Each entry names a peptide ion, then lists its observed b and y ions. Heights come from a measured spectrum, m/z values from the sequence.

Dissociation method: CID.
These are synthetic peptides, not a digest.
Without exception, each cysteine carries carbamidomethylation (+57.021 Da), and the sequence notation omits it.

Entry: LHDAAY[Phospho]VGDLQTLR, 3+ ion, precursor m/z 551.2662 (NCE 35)
175.119	12	y1
183.592	10	b3^2
195.129	1	y3^2
251.150	5	b2
259.158	8	y4^2
288.203	29	y2
315.700	16	y5^2
366.177	14	b3
373.214	9	y6^2
376.144	20	b6^2
389.251	68	y3
401.725	21	y7^2
425.678	39	b7^2
437.214	6	b4
451.259	22	y8^2
454.189	43	b8^2
508.251	16	b5
511.703	62	b9^2
517.309	100	y4
568.245	75	b10^2
572.774	12	y9^2
608.292	2	y10^2
630.393	20	y5
632.274	77	b11^2
643.811	2	y11^2
682.798	27	b12^2
701.324	3	y12^2
739.340	27	b13^2
745.420	28	y6
751.281	48	b6
769.854	3	y13^2
802.442	40	y7
850.349	26	b7
901.510	2	y8
907.371	10	b8
1022.398	34	b9
1135.482	5	b10

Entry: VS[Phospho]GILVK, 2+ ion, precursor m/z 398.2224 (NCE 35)
147.113	44	y1
236.678	6	y4^2
246.181	45	y2
265.189	1	y5^2
267.074	36	b2
324.096	1	b3
359.265	50	y3
437.180	20	b4
472.349	11	y4
529.371	100	y5
550.264	17	b5
649.332	14	b6
696.369	96	y6

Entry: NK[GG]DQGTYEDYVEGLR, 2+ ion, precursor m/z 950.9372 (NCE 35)
288.203	1	y2
345.224	27	y3
357.188	27	b2
461.207	1	b7^2
472.215	25	b3
474.267	42	y4
525.728	1	b8^2
573.336	33	y5
583.241	8	b9^2
600.274	13	b4
622.793	3	y10^2
657.295	5	b5
715.333	2	y12^2
736.399	79	y6
758.343	12	b6
772.847	2	y13^2
807.339	2	b13^2
851.426	57	y7
893.916	86	y14^2
921.406	14	b7
980.468	58	y8
1050.449	15	b8
1143.532	81	y9
1165.476	25	b9
1244.579	34	y10
1301.601	100	y11
1328.539	11	b10
1427.607	18	b11
1429.659	46	y12
1544.686	84	y13
1556.650	16	b12
1613.671	2	b13
1726.755	14	b14

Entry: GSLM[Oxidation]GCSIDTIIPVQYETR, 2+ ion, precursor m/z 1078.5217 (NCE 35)
568.273	2	y4
622.232	1	b6
696.331	4	y5
795.400	4	y6
822.348	2	b8
892.452	100	y7
937.375	3	b9
1005.536	27	y8
1006.495	11	y17^2
1038.423	3	b10
1118.620	4	y9
1151.507	6	b11
1219.668	5	y10
1264.591	23	b12
1334.695	9	y11
1447.779	2	y12
1460.712	2	b14
1534.811	2	y13
1588.771	2	b15
1751.834	2	b16

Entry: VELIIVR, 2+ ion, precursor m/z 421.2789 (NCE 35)
175.119	3	y1
229.118	56	b2
274.187	7	y2
307.223	3	y5^2
342.202	19	b3
387.271	26	y3
455.286	11	b4
500.355	32	y4
568.370	3	b5
613.440	100	y5
667.439	2	b6
742.482	5	y6

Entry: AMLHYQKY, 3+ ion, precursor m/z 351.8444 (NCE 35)
182.081	2	y1
203.085	7	b2
369.682	3	y5^2
372.679	2	b6^2
426.224	100	y6^2
438.235	1	y3
491.744	20	y7^2
601.298	2	y4

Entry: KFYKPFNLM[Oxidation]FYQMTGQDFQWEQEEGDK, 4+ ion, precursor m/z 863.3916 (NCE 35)
262.140	2	y2
284.168	8	b4^2
319.161	15	y3
353.156	6	y6^2
417.677	6	y7^2
439.234	4	b3
444.898	6	b10^3
448.204	13	y4
499.253	4	b11^3
510.717	32	y8^2
519.792	8	b8^2
541.939	2	b12^3
567.329	4	b4
574.746	9	y9^2
577.246	23	y5
585.619	11	b13^3
593.310	9	b9^2
619.302	21	b14^3
638.309	4	b15^3
648.281	11	y10^2
664.382	6	b5
666.844	8	b10^2
680.995	6	b16^3
705.305	42	y6
719.338	40	b17^3
748.376	23	b11^2
768.360	32	b18^3
769.823	21	y12^2
798.334	15	y13^2
811.450	43	b6
812.405	49	b12^2
834.348	72	y7
848.858	19	y14^2
873.073	13	b20^3
877.925	17	b13^2
914.378	9	y15^2
916.087	8	b21^3
925.493	8	b7
928.449	42	b14^2
956.960	28	b15^2
958.773	40	b22^3
978.407	9	y16^2
1004.777	11	y24^3
1020.427	100	y8
1038.577	6	b8
1044.802	75	b24^3
1059.939	13	y17^2
1078.503	83	b17^2
1102.151	62	b26^3
1108.155	13	y26^3
1133.473	8	y18^2
1148.485	30	y9
1152.037	32	b18^2
1185.613	6	b9
1206.991	4	y19^2
1216.066	83	b19^2
1295.554	11	y10
1309.106	11	b20^2
1373.627	17	b21^2
1410.581	9	y11
1437.656	4	b22^2
1502.178	4	b23^2

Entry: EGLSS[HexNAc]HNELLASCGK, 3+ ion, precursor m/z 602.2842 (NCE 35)
204.134	12	y2
451.197	2	y4
522.234	4	y5
529.225	2	b8^2
585.767	2	b9^2
635.318	3	y6
753.349	1	y12^2
801.359	100	b13^2

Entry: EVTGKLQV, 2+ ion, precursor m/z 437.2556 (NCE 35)
229.118	26	b2
246.145	16	y2
314.687	26	b6^2
323.200	100	y6^2
330.166	16	b3
359.229	23	y3
372.734	3	y7^2
378.716	19	b7^2
387.187	6	b4
487.324	6	y4
515.282	6	b5
544.345	45	y5
628.366	10	b6
645.393	55	y6
756.425	19	b7

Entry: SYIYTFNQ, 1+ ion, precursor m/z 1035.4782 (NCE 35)
364.187	10	b3
408.188	16	y3
509.235	78	y4
527.250	18	b4
628.298	40	b5
672.299	90	y5
775.366	100	b6
785.383	56	y6
889.409	64	b7

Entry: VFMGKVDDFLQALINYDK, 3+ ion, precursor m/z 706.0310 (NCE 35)
213.105	1	y3^2
247.144	9	b2
262.140	5	y2
331.688	2	b6^2
378.185	8	b3
383.211	3	y6^2
389.202	3	b7^2
425.203	12	y3
435.206	2	b4
482.759	10	y8^2
520.250	12	b9^2
539.246	51	y4
563.301	26	b5
576.792	21	b10^2
612.835	7	y10^2
640.821	45	b11^2
652.330	73	y5
662.369	32	b6
670.348	19	y11^2
676.339	100	b12^2
727.862	3	y12^2
732.881	64	b13^2
765.414	54	y6
777.396	5	b7
789.423	47	b14^2
836.451	66	y7
841.443	2	y14^2
846.445	27	b15^2
869.954	10	y15^2
892.423	9	b8
927.977	25	b16^2
935.474	54	y16^2
964.510	32	y8
985.490	21	b17^2
1009.009	4	y17^2
1039.492	30	b9
1077.594	2	y9
1152.576	21	b10
1224.662	2	y10
1280.634	2	b11
1351.672	3	b12

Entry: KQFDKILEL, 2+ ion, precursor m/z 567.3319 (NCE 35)
257.161	8	b2
261.145	13	y2
374.229	13	y3
380.721	3	b6^2
404.229	13	b3
437.263	19	b7^2
501.785	100	b8^2
503.284	9	y8^2
519.256	33	b4
615.408	32	y5
647.351	20	b5
730.435	15	y6
760.435	42	b6
873.519	85	b7
877.503	68	y7
1002.562	6	b8
1005.562	73	y8

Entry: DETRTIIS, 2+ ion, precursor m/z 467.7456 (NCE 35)
219.134	15	y2
245.077	5	b2
346.124	1	b3
358.682	11	b6^2
415.224	100	b7^2
433.266	1	y4
502.226	2	b4
589.367	1	y5
690.414	7	y6
716.357	41	b6
829.441	28	b7

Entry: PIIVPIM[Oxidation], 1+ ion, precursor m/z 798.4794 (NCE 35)
279.137	3	y2
324.228	8	b3
376.190	100	y3
423.297	12	b4
475.258	15	y4
520.349	3	b5
588.343	4	y5
633.433	16	b6